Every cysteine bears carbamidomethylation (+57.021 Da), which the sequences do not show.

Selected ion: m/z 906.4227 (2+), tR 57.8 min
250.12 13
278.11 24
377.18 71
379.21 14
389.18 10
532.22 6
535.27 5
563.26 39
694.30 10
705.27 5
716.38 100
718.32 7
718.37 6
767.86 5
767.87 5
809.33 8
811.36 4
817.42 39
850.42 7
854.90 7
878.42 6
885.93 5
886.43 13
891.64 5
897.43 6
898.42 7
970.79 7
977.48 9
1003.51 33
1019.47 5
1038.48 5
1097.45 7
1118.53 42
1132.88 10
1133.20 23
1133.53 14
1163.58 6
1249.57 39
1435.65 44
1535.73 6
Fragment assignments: 250.12 a(2), 278.11 b(2), 377.18 b(3), 532.22 internal VWMD, 535.27 a(4), 563.26 b(4), 694.30 b(5), 716.38 y(6), 718.32 y(11)^2, 767.86 y(12)^2, 809.33 b(6), 817.42 y(7), 1003.51 y(8), 1118.53 y(9), 1249.57 y(10), 1435.65 y(11)
Plausible peptides: {"NYVWMDWTPACQLK": 0.99}
Elemental formula: C83H118N20O22S2
Mass error: +7.6 ppm
Share of listed intensity explained: 72%
Backbone bonds with an ion: 7 of 13
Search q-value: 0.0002
Residues the ladder does not order: N1-Y2, P9-K14

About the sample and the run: The origin of the sample is Candidatus Lokiarchaeum ossiferum. Sample details: material: formaldehyde-crosslinked cell lysate; treatment: anti-Lokiactin antibody pull-down; extract: immunoprecipitation, on-bead digest. Digest: trypsin. Measurements were performed with timsTOF HT as the instrument.